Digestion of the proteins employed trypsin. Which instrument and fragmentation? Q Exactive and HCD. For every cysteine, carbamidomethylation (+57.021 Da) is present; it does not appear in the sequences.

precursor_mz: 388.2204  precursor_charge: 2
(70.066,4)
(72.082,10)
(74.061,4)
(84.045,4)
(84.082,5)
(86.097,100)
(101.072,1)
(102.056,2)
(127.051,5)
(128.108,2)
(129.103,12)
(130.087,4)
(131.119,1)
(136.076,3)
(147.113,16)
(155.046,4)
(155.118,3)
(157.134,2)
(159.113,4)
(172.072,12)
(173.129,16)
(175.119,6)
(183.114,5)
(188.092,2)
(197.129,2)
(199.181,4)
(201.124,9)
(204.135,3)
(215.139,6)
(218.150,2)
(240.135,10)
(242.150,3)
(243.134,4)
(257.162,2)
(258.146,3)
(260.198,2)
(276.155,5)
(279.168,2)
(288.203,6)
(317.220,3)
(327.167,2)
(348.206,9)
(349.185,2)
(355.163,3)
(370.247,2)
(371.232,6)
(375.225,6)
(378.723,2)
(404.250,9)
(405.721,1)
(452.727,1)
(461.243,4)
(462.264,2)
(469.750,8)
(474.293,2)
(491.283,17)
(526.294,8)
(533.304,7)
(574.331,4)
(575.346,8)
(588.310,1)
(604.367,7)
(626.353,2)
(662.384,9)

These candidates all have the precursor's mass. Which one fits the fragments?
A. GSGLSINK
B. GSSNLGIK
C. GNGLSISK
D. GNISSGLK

D, that is, GNISSGLK. Matched b and y ions: 1 for A, 3 for B, 3 for C and 7 for D.

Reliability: secure
Explained peaks:
imm(L/I) 86.097
y5 491.283
internal-IS-CO 173.129
y1 147.113
b2 172.072
y1-H2O 129.103
internal-SGL-H2O 240.135
internal-IS 201.124
y4 404.250
y6 604.367
imm(K-NH3) 84.082
internal-IS-H2O 183.114
b2-NH3 155.046
y1-NH3 130.087
y3 317.220
b4-NH3 355.163
internal-SGL 258.146
y2 260.198
a3 257.162